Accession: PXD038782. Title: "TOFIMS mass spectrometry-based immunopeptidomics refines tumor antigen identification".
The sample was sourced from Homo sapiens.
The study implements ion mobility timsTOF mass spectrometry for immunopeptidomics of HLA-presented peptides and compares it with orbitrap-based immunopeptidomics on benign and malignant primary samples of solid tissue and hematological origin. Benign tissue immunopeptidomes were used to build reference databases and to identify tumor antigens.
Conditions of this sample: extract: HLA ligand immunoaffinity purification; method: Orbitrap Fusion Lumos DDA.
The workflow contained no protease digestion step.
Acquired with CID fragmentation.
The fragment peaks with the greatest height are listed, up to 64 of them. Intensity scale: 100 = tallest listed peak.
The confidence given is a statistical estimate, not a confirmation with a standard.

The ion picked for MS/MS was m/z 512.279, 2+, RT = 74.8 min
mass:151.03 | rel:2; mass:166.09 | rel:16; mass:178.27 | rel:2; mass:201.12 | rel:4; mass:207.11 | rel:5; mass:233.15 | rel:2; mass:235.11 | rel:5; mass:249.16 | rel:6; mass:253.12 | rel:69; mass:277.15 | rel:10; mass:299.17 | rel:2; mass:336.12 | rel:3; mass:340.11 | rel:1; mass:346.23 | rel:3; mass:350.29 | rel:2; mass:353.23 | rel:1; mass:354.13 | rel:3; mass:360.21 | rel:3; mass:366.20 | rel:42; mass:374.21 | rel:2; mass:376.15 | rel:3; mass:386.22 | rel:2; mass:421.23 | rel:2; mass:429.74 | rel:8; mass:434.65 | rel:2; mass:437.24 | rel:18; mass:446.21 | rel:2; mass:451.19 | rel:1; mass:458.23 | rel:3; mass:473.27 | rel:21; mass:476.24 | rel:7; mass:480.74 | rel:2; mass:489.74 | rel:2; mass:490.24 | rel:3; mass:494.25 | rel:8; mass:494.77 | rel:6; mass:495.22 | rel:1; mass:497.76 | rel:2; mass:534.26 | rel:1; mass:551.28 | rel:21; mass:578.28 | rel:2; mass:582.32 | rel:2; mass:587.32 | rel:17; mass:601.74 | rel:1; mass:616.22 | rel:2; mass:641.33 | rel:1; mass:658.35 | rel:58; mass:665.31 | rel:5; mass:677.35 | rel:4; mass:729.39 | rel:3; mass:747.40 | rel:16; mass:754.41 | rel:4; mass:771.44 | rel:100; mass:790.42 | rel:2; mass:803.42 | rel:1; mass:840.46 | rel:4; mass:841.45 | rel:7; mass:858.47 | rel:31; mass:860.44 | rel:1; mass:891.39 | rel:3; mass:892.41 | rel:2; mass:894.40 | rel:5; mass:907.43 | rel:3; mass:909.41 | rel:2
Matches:
- IYPVNAISF | 0.99
Mods: none
Formula: C50H74N10O13
Matched intensity: 80%
Bond coverage: 7 of 8
Protein match: Mitotic checkpoint protein BUB3 (BUB3, O43684)
Position in protein: 234-242
Organism: Homo sapiens
Order taken from the database: I1-Y2
Peak assignments: 166.09 (y1), 201.12 (internal IS), 235.11 (y2-H2O), 249.16 (a2), 253.12 (y2), 277.15 (b2), 299.17 (internal NAI), 366.20 (y3), 374.21 (b3), 437.24 (y4), 473.27 (b4), 534.26 (y5-NH3), 551.28 (y5), 582.32 (internal PVNAIS), 587.32 (b5), 641.33 (b6-NH3), 658.35 (b6), 729.39 (y7-H2O), 747.40 (y7), 754.41 (b7-NH3), 771.44 (b7), 840.46 (b8-H2O), 841.45 (b8-NH3), 858.47 (b8)